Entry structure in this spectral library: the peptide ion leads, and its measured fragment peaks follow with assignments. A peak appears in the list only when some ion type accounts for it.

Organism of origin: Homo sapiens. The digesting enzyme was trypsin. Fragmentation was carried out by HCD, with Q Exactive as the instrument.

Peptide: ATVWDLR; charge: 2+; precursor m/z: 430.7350
(145.097 22.31%) a(2)
(155.081 9.89%) b(2)-H2O
(158.092 3.40%) y(1)-NH3
(159.091 8.94%) Imm-W
(173.092 19.90%) b(2)
(173.128 30.91%) TV-CO internal
(175.119 26.51%) y(1)
(183.113 6.61%) TV-H2O internal
(201.123 11.94%) TV internal
(254.150 10.97%) b(3)-H2O
(271.177 3.73%) y(2)-NH3
(288.203 100.00%) y(2)
(403.230 23.93%) y(3)
(572.284 3.17%) y(4)-NH3
(589.309 72.36%) y(4)
(688.377 44.19%) y(5)
(789.423 5.23%) y(6)
Assignment confidence: confident

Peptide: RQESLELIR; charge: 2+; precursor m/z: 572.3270
(157.108 19.50%) y(1)-H2O
(158.092 11.85%) y(1)-NH3
(173.128 15.70%) SL-CO internal
(175.119 80.24%) y(1)
(201.123 5.94%) SL internal
(271.176 16.91%) y(2)-NH3
(288.203 5.59%) y(2)
(384.259 4.15%) y(3)-NH3
(401.287 19.39%) y(3)
(414.209 8.90%) b(3)
(530.334 3.85%) y(4)
(563.323 9.17%) precursor-H2O^2
(563.815 100.00%) precursor-NH3^2
(614.325 4.29%) b(5)
(715.375 4.45%) a(6)
(726.339 5.88%) b(6)-NH3
(730.445 11.30%) y(6)
(743.367 34.94%) b(6)
(839.422 4.44%) b(7)-NH3
(856.450 29.56%) b(7)
(859.485 9.94%) y(7)
(941.540 13.83%) a(8)
(969.535 21.65%) b(8)
(987.546 20.62%) y(8)
Assignment confidence: confident

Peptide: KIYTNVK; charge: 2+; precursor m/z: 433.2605
(129.102 100.00%) y(1)-H2O
(130.086 17.00%) y(1)-NH3
(136.076 5.73%) Imm-Y
(147.113 23.19%) y(1)
(216.098 5.08%) TN internal
(224.176 4.31%) b(2)-H2O
(225.159 4.47%) b(2)-NH3
(242.186 5.88%) b(2)
(246.181 5.26%) y(2)
(315.166 3.69%) TNV internal
(343.196 3.05%) y(3)-NH3
(360.224 7.17%) y(3)
(361.150 2.12%) YTN-H2O internal
(379.160 8.78%) YTN internal
(424.746 15.11%) precursor-NH3^2
(461.271 13.89%) y(4)
(478.229 8.36%) YTNV internal
(603.312 6.63%) b(5)-NH3
(606.324 5.76%) y(5)-H2O
(624.334 78.03%) y(5)
(719.408 4.17%) b(6)
(737.418 37.77%) y(6)
Assignment confidence: confident